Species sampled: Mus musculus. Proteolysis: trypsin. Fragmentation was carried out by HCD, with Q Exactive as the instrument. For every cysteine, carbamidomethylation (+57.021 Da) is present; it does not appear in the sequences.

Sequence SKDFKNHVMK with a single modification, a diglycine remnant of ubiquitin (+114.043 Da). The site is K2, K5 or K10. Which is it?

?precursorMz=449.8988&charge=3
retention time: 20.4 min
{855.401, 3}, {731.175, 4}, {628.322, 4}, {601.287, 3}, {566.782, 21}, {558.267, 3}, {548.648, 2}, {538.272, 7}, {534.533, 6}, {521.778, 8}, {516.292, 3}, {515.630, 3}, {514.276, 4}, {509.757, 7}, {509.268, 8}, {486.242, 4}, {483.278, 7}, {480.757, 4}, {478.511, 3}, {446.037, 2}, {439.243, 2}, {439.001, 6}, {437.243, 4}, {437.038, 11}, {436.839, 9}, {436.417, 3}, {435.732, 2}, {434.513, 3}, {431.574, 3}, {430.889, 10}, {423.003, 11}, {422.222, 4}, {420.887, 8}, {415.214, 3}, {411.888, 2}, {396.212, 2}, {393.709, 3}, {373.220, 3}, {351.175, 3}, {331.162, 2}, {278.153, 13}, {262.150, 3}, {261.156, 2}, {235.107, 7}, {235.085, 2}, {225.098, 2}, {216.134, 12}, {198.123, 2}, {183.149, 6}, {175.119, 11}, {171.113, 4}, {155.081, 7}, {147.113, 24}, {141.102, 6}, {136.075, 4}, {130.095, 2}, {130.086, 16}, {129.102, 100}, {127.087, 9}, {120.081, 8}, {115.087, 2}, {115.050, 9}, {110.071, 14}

b(2) at 216.134, y(7)(2+) at 509.268 and y(8)(2+) at 566.782 can be explained by K5 but not by K2. y(1) at 147.113, y(2) at 278.153 and b(7)(2+) at 486.242 can be explained by K5 but not by K10. The site turns out to be K5: SKDFK[+114.0429]NHVMK.

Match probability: 99%
Ions assigned:
* 147.11 = y(1)
* 278.15 = y(2)
* 514.28 = y(4)
* 628.32 = y(5)
* 435.73 = y(6)(2+)
* 509.27 = y(7)(2+)
* 566.78 = y(8)(2+)
* 420.89 = y(9)(3+)
* 216.13 = b(2)
* 331.16 = b(3)
* 486.24 = b(7)(2+)
* 601.29 = b(9)(2+)
* 129.10 = y(1)-18
* 130.09 = y(1)-17
* 558.27 = y(8)-17(2+)
* 198.12 = b(2)-18
* 351.18 = int. NHV
* 110.07 = H immonium
* 120.08 = F immonium